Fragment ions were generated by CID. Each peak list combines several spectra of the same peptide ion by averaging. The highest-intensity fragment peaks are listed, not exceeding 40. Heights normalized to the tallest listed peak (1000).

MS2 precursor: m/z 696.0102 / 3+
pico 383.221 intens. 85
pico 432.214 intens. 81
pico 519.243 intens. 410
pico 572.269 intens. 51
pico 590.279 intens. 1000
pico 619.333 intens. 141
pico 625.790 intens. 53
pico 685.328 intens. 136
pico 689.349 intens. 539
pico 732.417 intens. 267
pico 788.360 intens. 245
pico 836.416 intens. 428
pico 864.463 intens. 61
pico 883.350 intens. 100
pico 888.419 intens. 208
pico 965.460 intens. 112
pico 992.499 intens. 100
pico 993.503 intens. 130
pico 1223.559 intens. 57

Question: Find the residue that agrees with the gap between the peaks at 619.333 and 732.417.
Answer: The residue matching the gap of 113.084 is leucine or isoleucine (L/I), residue mass 113.084.

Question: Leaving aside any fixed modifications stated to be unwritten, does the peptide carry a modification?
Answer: Nope.

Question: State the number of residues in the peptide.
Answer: 17 amino acid residues.

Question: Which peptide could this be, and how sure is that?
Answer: VKDYLLMEEEFVASQER [99%]

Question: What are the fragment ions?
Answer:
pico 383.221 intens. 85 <unassigned>
pico 432.214 intens. 81 <y3>
pico 519.243 intens. 410 <y4>
pico 572.269 intens. 51 <y5-H2O>
pico 590.279 intens. 1000 <y5>
pico 619.333 intens. 141 <b5>
pico 625.790 intens. 53 <b10²⁺>
pico 685.328 intens. 136 <unassigned>
pico 689.349 intens. 539 <y6>
pico 732.417 intens. 267 <b6>
pico 788.360 intens. 245 <unassigned>
pico 836.416 intens. 428 <y7>
pico 864.463 intens. 61 <unassigned>
pico 883.350 intens. 100 <unassigned>
pico 888.419 intens. 208 <unassigned>
pico 965.460 intens. 112 <y8>
pico 992.499 intens. 100 <b8>
pico 993.503 intens. 130 <unassigned>
pico 1223.559 intens. 57 <unassigned>

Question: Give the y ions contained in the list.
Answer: y3, y4, y5, y6, y7 and y8.